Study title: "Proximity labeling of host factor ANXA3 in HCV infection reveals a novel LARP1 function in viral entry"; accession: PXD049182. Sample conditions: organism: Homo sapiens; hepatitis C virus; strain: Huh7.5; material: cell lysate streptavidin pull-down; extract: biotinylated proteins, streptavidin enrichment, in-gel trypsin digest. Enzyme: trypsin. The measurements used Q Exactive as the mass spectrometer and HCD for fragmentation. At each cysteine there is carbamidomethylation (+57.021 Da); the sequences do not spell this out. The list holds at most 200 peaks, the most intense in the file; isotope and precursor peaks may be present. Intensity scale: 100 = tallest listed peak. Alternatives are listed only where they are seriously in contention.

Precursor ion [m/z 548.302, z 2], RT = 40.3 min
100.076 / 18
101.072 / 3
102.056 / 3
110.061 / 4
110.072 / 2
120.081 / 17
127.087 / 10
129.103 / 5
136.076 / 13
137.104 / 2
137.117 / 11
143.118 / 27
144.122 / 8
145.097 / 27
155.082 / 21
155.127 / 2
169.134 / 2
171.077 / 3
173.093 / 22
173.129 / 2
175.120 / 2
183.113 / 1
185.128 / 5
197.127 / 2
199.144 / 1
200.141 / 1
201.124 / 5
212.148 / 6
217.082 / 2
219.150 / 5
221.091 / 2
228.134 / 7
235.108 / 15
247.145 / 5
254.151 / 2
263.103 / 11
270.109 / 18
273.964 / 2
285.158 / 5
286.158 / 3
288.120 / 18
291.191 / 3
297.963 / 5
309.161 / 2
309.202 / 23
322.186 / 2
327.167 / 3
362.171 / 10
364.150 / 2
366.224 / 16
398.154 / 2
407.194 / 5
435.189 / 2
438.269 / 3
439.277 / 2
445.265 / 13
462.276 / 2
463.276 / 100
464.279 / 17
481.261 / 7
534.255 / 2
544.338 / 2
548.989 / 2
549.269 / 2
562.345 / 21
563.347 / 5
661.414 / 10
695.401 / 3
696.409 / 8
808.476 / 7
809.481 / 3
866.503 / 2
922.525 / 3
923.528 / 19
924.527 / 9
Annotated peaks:
ion	m/z
y1	155.127
y2	212.148
y3	309.202
y4	366.224
y5	463.276
y6	562.345
y7	661.414
y8	808.476
b2	173.093
b3	288.120
b4	435.189
b5	534.255
y1-H2O	137.117
y3-H2O	291.191
b2-H2O	155.082
b3-H2O	270.109
a2	145.097
a4	407.194
int VP-CO	169.134
int VP	197.127
int VV	199.144
int TD	217.082
int FV-CO	219.150
int DF-CO	235.108
int FV	247.145
int VPG	254.151
int DF	263.103
int DFV	362.171
int TDF	364.150
Imm-F	120.081
y5 isotope	464.279
y6 isotope	563.347
y8 isotope	809.481
Match: ATDFVVPGPGK(+8.01) 99%
Modifications: a heavy SILAC label on K11; Formula: C44[13C]6H78N10[15N]2O15; From protein: Isocitrate dehydrogenase [NADP] cytoplasmic (IDH1, O75874); Position in protein: 141-151; Precursor neutral mass: 1094.589 Da; Residues the ladder does not order: A1-T2